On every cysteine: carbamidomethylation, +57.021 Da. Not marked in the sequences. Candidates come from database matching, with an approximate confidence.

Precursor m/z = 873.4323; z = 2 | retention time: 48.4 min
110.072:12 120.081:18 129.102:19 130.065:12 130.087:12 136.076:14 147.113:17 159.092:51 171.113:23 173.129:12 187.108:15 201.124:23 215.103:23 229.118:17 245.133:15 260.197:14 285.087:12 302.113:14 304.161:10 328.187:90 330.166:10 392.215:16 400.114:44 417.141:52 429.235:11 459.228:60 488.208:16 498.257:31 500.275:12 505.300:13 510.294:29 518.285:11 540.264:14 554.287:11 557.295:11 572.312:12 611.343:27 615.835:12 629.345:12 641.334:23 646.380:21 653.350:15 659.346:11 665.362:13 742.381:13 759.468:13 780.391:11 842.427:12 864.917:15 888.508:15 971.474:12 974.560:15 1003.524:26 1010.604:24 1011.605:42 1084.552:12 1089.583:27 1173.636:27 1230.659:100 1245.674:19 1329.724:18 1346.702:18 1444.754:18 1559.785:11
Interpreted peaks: 147.113 (y1) | 260.197 (y2) | 518.285 (y4) | 646.380 (y5) | 759.468 (y6) | 888.508 (y7) | 1003.524 (y8) | 1173.636 (y10) | 1230.659 (y11) | 615.835 (y11++) | 1329.724 (y12) | 665.362 (y12++) | 1444.754 (y13) | 1559.785 (y14) | 780.391 (y14++) | 302.113 (b2) | 417.141 (b3) | 129.102 (y1-H2O) | 130.087 (y1-NH3) | 500.275 (y4-H2O) | 629.345 (y5-NH3) | 864.917 (prec-NH3++) | 159.092 (imm. W)
Rank 1: WDDVGGLDEIKEELK (99%)
Elemental formula: C77H120N18O28
Calculated monoisotopic mass: 1744.8519 Da
Precursor mass error: -1.1 ppm
Share of listed intensity explained: 38%
Bond coverage: 12 of 14
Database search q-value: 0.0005
Source protein: Cell division control protein 48 (CDC48, P25694)
Protein positions: 486-500
Measured neutral mass: 1744.850 Da
Cleavage: one end was not made by the enzyme
Residues whose order the peaks leave open: G6-L7

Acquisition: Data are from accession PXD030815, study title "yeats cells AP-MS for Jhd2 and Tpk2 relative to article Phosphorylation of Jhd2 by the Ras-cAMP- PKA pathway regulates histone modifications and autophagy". Sample from Saccharomyces cerevisiae. Sample conditions: material: affinity-purified protein complexes from cell lysate; medium: YPD rich medium; time: grown to OD600 1.0; extract: anti-FLAG or IgG bead affinity purification, on-bead trypsin digest. The peptides come from proteins digested with trypsin. Mass spectrometer: Q Exactive HF. Fragmentation method: HCD.